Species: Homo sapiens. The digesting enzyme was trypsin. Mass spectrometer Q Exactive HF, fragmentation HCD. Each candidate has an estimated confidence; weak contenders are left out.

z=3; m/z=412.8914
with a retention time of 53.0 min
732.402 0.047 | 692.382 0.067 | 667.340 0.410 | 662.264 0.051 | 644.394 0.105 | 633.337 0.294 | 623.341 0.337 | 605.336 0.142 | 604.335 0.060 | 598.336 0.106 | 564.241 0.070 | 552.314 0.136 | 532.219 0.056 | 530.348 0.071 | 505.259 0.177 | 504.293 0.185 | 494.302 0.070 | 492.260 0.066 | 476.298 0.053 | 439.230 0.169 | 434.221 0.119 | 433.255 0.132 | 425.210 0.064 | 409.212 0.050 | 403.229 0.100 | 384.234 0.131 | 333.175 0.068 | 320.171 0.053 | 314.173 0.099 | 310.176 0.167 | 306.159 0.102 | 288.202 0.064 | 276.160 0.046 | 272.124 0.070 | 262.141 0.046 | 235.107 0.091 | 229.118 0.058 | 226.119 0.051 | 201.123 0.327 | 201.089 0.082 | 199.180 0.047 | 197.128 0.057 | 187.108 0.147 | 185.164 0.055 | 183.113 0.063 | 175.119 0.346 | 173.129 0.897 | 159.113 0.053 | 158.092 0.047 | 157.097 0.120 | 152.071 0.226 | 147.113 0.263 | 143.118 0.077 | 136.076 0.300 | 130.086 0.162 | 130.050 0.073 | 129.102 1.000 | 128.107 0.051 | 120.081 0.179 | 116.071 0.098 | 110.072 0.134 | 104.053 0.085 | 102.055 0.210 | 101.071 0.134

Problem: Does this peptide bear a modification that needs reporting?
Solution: No.

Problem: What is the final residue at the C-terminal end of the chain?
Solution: K, lysine.

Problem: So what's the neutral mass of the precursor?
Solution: Take the m/z, subtract 1.00728, multiply what remains by 3, and you get 1235.652 Da.

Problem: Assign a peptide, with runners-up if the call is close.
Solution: RYLAEVATGEK
Posterior probability: 0.99

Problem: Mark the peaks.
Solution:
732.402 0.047 [b6] | 692.382 0.067 [?] | 667.340 0.410 [?] | 662.264 0.051 [?] | 644.394 0.105 [?] | 633.337 0.294 [b5] | 623.341 0.337 [?] | 605.336 0.142 [a5] | 604.335 0.060 [y6] | 598.336 0.106 [?] | 564.241 0.070 [?] | 552.314 0.136 [?] | 532.219 0.056 [?] | 530.348 0.071 [?] | 505.259 0.177 [y5] | 504.293 0.185 [b4] | 494.302 0.070 [?] | 492.260 0.066 [?] | 476.298 0.053 [a4] | 439.230 0.169 [?] | 434.221 0.119 [y4] | 433.255 0.132 [b3] | 425.210 0.064 [?] | 409.212 0.050 [?] | 403.229 0.100 [?] | 384.234 0.131 [?] | 333.175 0.068 [y3] | 320.171 0.053 [b2] | 314.173 0.099 [int. LAE] | 310.176 0.167 [?] | 306.159 0.102 [?] | 288.202 0.064 [?] | 276.160 0.046 [y2] | 272.124 0.070 [?] | 262.141 0.046 [?] | 235.107 0.091 [?] | 229.118 0.058 [?] | 226.119 0.051 [?] | 201.123 0.327 [?] | 201.089 0.082 [?] | 199.180 0.047 [?] | 197.128 0.057 [?] | 187.108 0.147 [?] | 185.164 0.055 [?] | 183.113 0.063 [?] | 175.119 0.346 [?] | 173.129 0.897 [?] | 159.113 0.053 [?] | 158.092 0.047 [?] | 157.097 0.120 [?] | 152.071 0.226 [?] | 147.113 0.263 [y1] | 143.118 0.077 [?] | 136.076 0.300 [Imm-Y] | 130.086 0.162 [y1-NH3] | 130.050 0.073 [?] | 129.102 1.000 [y1-H2O] | 128.107 0.051 [?] | 120.081 0.179 [?] | 116.071 0.098 [?] | 110.072 0.134 [?] | 104.053 0.085 [?] | 102.055 0.210 [Imm-E] | 101.071 0.134 [?]